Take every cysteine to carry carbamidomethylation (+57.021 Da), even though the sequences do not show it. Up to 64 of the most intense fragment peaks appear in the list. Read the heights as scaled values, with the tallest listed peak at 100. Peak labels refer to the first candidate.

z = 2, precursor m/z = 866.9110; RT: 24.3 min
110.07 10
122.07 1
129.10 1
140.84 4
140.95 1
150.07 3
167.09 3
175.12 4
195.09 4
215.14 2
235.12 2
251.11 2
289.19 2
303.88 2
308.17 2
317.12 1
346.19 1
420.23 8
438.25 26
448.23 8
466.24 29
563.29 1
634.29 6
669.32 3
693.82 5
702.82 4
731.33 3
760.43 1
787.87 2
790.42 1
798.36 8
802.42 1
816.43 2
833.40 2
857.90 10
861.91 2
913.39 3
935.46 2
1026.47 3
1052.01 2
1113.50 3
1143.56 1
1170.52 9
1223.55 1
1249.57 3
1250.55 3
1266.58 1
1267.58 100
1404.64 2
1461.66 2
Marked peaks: 175.12 [y1]; 669.32 [y5]; 798.36 [y6]; 913.39 [y7]; 1026.47 [y8]; 1113.50 [y9]; 1170.52 [y10]; 1267.58 [y11]; 634.29 [y11^2]; 1404.64 [y12]; 702.82 [y12^2]; 1461.66 [y13]; 731.33 [y13^2]; 787.87 [y14^2]; 466.24 [b5]; 563.29 [b6]; 935.46 [b10]; 1266.58 [b13]; 1249.57 [y11-18]; 1250.55 [y11-17]; 693.82 [y12-18^2]; 448.23 [b5-18]; 802.42 [b9-18]; 438.25 [a5]; 857.90 [parent-18^2]; 167.09 [internal GH-28]; 195.09 [internal GH]; 215.14 [internal TL]; 235.12 [internal HP]; 308.17 [internal LGH]; 110.07 [immonium H]
Sequence: GTLGHPGSLDETTYER
Confidence: firm, 99%
Other candidates: n/a
Theoretical neutral mass: 1731.8064 Da; Bonds covered: 12 of 15; Protein: Frataxin, mitochondrial (FXN, Q16595); Protein positions: 82-97; Measured neutral mass: 1731.807 Da

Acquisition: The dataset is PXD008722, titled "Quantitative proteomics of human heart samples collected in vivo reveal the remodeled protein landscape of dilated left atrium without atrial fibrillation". The sample material stems from Homo sapiens. Experimental condition: material: right atrium biopsy; clinical group: mitral valve regurgitation; fraction: 6. Digest: trypsin. The instrument in this experiment was Q Exactive; ions were fragmented by HCD.